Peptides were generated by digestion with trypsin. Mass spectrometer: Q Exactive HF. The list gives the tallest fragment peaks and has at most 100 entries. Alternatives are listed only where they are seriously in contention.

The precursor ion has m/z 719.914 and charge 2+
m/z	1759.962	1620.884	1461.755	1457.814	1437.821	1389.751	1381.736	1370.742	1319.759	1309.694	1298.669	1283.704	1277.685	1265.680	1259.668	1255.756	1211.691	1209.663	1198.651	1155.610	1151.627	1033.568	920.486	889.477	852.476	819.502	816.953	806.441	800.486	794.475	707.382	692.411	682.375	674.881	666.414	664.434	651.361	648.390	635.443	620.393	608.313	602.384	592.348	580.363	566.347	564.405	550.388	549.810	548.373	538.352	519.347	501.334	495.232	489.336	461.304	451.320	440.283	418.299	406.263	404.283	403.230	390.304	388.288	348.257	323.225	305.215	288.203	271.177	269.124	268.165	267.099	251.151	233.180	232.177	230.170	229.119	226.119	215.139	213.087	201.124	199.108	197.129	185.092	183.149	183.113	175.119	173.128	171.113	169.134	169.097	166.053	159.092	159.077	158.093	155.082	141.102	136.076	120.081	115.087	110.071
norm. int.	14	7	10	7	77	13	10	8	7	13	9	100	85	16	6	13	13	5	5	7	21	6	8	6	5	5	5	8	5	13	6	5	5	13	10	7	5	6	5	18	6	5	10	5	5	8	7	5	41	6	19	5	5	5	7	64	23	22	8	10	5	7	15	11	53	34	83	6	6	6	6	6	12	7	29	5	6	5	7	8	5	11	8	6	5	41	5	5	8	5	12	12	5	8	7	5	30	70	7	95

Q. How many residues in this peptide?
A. The peptide has 9 residues.

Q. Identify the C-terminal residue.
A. R, that is, arginine.

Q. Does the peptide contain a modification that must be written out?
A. Yes. Mods: a TMTpro tag on the N-terminus.

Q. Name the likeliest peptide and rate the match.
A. (tmtpro)-TLFQLEDLR
Posterior probability: 99%

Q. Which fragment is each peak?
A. 120.08 immonium F, 158.09 y1-NH3, 175.12 y1, 271.18 y2-NH3, 288.20 y2, 305.22 cleaved tag, 403.23 y3, 406.26 b1, 501.33 b2-H2O, 519.35 b2, 666.41 b3, 794.48 b4, 920.49 y7, 1033.57 y8, 1151.63 b7

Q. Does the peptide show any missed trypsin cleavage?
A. Missed sites: 0.

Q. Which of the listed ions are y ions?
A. y1, y2, y3, y7 and y8.

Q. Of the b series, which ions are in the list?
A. b1, b2, b3, b4 and b7.

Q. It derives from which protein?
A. Unconventional myosin-Ib (Myo1b, Q05096), residues 692 to 700.